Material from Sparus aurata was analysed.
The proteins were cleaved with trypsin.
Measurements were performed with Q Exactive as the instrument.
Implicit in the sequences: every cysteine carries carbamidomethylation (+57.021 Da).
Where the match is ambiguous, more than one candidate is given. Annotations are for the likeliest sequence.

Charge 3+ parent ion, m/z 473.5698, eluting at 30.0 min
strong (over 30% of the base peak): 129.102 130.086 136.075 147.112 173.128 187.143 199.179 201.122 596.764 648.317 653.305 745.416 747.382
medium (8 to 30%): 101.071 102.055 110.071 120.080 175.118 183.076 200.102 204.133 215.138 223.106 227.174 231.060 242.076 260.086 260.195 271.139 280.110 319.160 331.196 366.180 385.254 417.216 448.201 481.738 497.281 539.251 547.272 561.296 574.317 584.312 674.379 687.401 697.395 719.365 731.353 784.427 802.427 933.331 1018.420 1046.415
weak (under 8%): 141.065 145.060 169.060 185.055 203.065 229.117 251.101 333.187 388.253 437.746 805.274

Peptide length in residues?
Residues: 11.

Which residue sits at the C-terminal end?
Lysine, i.e. K.

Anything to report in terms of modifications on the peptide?
No modifications to list.

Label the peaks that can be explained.
- 596.764: y(9)(2+)
- 199.179: a(2)
- 129.102: y(1)-H2O
- 147.112: y(1)
- 653.305: y(10)(2+)
- 130.086: y(1)-NH3
- 539.251: y(8)(2+)
- 481.738: y(7)(2+)
- 101.071: immonium Q
- 260.195: y(2)
- 102.055: immonium E
- 227.174: b(2)
- 417.216: y(6)(2+)
- 388.253: y(3)

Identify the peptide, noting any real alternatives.
LIDDECREQLK [0.99]

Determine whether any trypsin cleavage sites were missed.
Missed cleavages: 1; C-terminal to R7.

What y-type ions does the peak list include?
y1, y2, y3, y6, y7, y8, y9 and y10.

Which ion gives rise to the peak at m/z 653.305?
At m/z 653.305 the ion is y(10)(2+), which denotes the last 10 residues (IDDECREQLK), charge 2+.

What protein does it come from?
5'-nucleotidase (NT5C3B, A0A671XPD1), residues 72 to 82.